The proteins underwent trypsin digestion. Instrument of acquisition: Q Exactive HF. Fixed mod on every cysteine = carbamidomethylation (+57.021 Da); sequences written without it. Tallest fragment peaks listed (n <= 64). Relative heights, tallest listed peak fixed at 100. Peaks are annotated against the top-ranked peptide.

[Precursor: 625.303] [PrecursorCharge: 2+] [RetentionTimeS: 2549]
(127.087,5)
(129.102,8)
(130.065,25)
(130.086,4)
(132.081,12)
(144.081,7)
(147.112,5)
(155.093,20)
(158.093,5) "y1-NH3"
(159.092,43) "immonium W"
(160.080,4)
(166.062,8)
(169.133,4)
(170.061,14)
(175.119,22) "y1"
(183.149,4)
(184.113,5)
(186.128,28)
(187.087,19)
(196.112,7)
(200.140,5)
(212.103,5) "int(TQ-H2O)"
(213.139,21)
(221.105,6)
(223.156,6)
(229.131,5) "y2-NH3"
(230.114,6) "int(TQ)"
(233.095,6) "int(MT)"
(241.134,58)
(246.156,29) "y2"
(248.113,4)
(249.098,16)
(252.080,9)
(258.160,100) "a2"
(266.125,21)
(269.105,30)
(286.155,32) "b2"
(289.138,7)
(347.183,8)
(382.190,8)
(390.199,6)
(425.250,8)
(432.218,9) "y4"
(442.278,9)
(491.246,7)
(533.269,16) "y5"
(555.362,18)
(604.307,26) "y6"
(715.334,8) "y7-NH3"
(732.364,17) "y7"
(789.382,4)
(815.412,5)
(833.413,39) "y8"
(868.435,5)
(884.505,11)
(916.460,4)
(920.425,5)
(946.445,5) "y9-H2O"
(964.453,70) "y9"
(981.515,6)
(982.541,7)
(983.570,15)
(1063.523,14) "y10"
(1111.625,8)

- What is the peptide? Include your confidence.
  {"WVMTQATGEAR": "99%"}